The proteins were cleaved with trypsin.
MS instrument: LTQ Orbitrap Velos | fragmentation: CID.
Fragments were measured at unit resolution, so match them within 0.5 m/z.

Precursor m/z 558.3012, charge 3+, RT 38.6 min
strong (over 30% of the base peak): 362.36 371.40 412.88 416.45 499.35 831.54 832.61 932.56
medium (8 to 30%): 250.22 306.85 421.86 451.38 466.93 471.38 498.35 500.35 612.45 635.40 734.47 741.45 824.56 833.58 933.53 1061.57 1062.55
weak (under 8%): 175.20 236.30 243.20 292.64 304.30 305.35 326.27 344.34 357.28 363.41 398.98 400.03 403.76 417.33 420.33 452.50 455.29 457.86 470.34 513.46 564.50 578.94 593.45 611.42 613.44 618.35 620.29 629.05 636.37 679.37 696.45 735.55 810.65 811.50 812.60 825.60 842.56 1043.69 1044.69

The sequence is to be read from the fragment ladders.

For the precursor at m/z 558.3012 in charge state 3+, the neutral mass is 1671.882 Da.

y series from the C-terminal end, starting value H2O + H+ (19.018):
y1 175.20: +156.18 = R
y2 304.30: +129.10 = E
y 635.40: +331.10 = a stretch that the mass alone does not identify
y 734.47: +99.07 = V
y 831.54: +97.07 = P
y 932.56: +101.02 = T
y 1061.57: +129.01 = E
MH+ exceeds the last y ion by 611.32, corresponding to possibly C(+57.02) + F, or C(+57.02) + M(+15.99), after taking off the terminal +304.21

b ladder (N-terminus first), start = proton (1.007):
b1 362.36: +361.35 = G with the terminal +304.21
b2 499.35: +136.99 = H
b3 612.45: +113.10 = L/I
b4 741.45: +129.00 = E
b5 842.56: +101.11 = T

Sequence with mass gaps: [iTRAQ8plex]-GHLETPV[331.10]ER. Mass does not tell L from I, so L stands for either.

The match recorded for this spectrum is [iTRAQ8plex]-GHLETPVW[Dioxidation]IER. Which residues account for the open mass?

Gap 331.10 -> W[Dioxidation]I (331.153)
Peptide mass: 1671.889 Da (calculated).

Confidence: 90%
Fragment ions:
175.20,y(1)
250.22,b(2)++
304.30,y(2)
306.85,b(3)++
362.36,b(1)
363.41,b(1) iso1
371.40,b(4)++
412.88,b(5)-H2O++
416.45,y(6)++
421.86,b(5)++
466.93,y(7)++
470.34,b(6)++
471.38,a(2)
499.35,b(2)
500.35,b(2) iso1
612.45,b(3)
613.44,b(3) iso1
618.35,y(4)-NH3
629.05,b(8)++
635.40,y(4)
636.37,y(4) iso1
734.47,y(5)
735.55,y(5) iso1
741.45,b(4)
824.56,b(5)-H2O
825.60,b(5)-H2O iso1
831.54,y(6)
832.61,y(6) iso1
842.56,b(5)
932.56,y(7)
933.53,y(7) iso1
1061.57,y(8)
1062.55,y(8) iso1